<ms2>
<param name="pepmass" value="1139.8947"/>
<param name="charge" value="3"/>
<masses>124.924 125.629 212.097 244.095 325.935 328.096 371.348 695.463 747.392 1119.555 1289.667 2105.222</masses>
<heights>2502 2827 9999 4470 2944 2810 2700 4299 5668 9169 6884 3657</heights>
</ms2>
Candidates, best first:
  TPGHPEFGHTAGVDATTGPLGQGIAMAVGMAIAER (60%)
Precursor neutral mass: 3416.662 Da
Peaks accounted for: 747.392 y7; 1119.555 y11; 1289.667 y13

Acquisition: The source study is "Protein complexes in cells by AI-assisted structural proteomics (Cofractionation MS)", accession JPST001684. The sample derives from Bacillus subtilis subsp. subtilis str. 168. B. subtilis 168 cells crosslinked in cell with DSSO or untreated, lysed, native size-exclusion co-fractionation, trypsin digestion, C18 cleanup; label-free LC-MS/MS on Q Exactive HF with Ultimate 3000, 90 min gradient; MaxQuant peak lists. Recorded for this sample: strain: 168. Digested with trypsin.